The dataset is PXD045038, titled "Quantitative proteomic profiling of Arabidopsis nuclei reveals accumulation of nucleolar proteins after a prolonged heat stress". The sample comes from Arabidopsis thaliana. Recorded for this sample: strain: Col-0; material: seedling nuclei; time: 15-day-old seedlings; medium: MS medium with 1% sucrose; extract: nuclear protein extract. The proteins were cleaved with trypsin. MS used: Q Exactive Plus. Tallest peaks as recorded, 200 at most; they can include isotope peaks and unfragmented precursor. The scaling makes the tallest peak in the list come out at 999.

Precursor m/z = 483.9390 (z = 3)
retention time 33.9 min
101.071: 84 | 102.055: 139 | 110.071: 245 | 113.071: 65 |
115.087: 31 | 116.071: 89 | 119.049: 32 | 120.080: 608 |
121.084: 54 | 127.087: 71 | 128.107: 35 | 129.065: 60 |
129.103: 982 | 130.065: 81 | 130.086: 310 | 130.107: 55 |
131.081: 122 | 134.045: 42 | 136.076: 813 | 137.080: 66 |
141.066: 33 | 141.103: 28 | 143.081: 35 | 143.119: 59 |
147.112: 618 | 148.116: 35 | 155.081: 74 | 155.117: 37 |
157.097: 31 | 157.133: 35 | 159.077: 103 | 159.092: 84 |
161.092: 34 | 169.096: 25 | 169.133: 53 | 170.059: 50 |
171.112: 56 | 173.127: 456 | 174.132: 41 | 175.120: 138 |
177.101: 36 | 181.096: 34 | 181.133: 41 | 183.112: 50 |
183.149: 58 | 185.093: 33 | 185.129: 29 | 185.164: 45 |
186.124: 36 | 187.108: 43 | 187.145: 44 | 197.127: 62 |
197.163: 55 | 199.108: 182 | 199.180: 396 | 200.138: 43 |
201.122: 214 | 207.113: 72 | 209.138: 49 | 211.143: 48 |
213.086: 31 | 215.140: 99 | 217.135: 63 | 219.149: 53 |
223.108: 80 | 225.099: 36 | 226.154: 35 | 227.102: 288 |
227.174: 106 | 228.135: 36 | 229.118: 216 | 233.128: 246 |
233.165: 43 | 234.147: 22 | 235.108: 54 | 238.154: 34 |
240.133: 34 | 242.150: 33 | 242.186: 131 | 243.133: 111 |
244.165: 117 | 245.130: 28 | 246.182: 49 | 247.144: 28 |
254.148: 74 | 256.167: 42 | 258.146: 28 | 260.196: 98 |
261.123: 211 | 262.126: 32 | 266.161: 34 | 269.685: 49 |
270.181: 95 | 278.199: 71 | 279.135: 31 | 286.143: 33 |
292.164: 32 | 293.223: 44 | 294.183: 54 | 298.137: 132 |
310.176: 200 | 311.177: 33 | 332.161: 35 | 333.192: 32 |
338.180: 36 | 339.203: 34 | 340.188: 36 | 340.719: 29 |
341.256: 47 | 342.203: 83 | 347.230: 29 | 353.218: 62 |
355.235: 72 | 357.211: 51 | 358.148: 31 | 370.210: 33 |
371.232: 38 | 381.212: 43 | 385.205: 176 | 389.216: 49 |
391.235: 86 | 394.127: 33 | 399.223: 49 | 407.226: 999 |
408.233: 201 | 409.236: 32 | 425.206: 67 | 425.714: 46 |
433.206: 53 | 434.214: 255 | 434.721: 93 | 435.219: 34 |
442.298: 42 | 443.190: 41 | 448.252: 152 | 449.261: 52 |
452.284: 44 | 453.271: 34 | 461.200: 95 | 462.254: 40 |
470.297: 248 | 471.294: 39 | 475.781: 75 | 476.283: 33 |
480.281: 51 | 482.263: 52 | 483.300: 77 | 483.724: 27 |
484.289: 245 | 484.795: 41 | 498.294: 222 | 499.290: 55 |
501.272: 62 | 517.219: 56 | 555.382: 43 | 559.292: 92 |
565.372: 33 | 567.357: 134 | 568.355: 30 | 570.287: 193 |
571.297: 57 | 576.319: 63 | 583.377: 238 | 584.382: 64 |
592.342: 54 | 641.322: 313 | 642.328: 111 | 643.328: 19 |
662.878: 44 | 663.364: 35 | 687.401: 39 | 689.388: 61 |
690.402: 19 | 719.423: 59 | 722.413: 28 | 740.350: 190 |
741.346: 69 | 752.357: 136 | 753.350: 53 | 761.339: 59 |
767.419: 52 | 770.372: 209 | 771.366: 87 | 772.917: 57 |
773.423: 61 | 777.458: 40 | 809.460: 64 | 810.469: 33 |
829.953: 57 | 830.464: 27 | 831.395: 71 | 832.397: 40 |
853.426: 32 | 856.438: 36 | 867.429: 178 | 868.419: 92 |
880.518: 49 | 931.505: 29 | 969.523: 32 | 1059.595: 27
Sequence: IKVELPEAYPYK, 0.99
Mods: none
Elemental formula: C70H108N14O19
Matched intensity: 40%
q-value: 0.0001
Order not fixed by the main ion series: I1-K2
Peaks accounted for: [(147.112, "y1"), (310.176, "y2"), (407.226, "y3"), (570.287, "y4"), (641.322, "y5"), (770.372, "y6"), (867.429, "y7"), (434.214, "y7++"), (242.186, "b2"), (341.256, "b3"), (470.297, "b4"), (583.377, "b5"), (340.719, "b6++"), (809.460, "b7"), (880.518, "b8"), (129.103, "y1-H2O"), (130.086, "y1-NH3"), (292.164, "y2-H2O"), (389.216, "y3-H2O"), (752.357, "y6-H2O"), (753.350, "y6-NH3"), (425.206, "y7-H2O++"), (452.284, "b4-H2O"), (453.271, "b4-NH3"), (565.372, "b5-H2O"), (442.298, "a4"), (555.382, "a5"), (298.137, "PEA internal"), (332.161, "AYP internal"), (339.203, "KVE-H2O internal"), (342.203, "VEL internal"), (357.211, "KVE internal"), (461.200, "PEAY internal"), (102.055, "imm E"), (136.076, "imm Y"), (130.107, "y1-H2O M+1"), (137.080, "imm Y M+1"), (148.116, "y1 M+1"), (311.177, "y2 M+1"), (408.233, "y3 M+1"), (409.236, "y3 M+2"), (584.382, "b5 M+1"), (642.328, "y5 M+1"), (643.328, "y5 M+2"), (810.469, "b7 M+1")]